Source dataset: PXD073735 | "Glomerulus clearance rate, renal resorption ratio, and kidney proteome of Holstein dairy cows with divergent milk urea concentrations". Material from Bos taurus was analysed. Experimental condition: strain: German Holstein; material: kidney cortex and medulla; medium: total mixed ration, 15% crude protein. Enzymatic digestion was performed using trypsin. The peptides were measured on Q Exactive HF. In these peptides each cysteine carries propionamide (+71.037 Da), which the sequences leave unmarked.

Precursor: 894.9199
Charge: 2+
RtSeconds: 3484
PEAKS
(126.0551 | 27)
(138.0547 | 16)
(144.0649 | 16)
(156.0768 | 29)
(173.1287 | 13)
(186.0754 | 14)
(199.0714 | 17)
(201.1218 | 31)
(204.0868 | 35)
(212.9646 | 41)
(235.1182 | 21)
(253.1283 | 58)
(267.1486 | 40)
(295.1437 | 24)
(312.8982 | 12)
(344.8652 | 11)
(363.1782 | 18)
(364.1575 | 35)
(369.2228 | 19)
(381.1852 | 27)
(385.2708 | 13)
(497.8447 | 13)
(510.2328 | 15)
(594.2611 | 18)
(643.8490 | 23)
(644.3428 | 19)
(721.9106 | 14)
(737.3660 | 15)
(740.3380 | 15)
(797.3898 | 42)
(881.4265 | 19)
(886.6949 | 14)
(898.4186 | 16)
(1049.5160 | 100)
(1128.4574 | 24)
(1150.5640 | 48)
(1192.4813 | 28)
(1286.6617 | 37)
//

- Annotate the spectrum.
  y1 +H	156.08
y2 +P	253.13
y3 +Q	381.19
y6 +WAV	737.37
y8 +GS	881.43
y10 +PA	1049.52
y11 +T	1150.56
b2 +FF	295.14
b4 +QS	510.23
y2-H2O	235.12
y3-H2O	363.18
y3-NH3	364.16
a2	267.15

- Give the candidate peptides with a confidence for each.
  #1 FFQSETPAGSWAVQPH	99%

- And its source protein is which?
  Xaa-Arg dipeptidase (PM20D2, G3X6X9), residues 65 to 80.

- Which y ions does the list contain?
  y1, y2, y3, y6, y8, y10 and y11.